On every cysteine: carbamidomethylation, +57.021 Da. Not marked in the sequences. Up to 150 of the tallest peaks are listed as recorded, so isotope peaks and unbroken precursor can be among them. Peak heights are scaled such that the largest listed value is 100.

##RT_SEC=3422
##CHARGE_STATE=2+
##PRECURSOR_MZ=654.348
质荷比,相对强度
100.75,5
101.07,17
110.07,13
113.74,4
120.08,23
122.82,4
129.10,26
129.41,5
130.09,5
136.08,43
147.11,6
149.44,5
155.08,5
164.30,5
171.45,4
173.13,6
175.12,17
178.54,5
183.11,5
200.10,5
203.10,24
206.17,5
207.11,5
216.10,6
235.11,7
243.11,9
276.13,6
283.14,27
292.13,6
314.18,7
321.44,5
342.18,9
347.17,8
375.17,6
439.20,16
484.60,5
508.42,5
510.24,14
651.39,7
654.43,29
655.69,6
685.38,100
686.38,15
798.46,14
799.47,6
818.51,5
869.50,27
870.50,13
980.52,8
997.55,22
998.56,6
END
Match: YFQAIPGVWAR, 0.99
Molecular formula: C64H90N16O14; Explained intensity: 60%; Protein match: Aminopeptidase N (pepN, L7N655); Protein positions: 787-797; Organism: Mycobacterium tuberculosis; Neutral mass: 1306.681 Da; Order not fixed by the main ion series: Y1-F2, P6-A10
Fragment matches: 101.07 = immonium Q, 120.08 = immonium F, 136.08 = immonium Y, 155.08 = PG internal, 175.12 = y1, 200.10 = QA internal, 276.13 = FQ internal, 283.14 = a2, 347.17 = FQA internal, 439.20 = b3, 510.24 = b4, 685.38 = y6, 686.38 = y6 isotope, 798.46 = y7, 799.47 = y7 isotope, 869.50 = y8, 870.50 = y8 isotope, 997.55 = y9, 998.56 = y9 isotope

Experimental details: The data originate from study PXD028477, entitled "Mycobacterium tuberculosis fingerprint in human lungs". Species listed for the study: Homo sapiens and Mycobacterium tuberculosis H37Rv. Sample details: material: exhaled breath condensate; extract: total protein, trypsin digest. Protein cleavage by trypsin. The measurements were made on Q Exactive HF-X.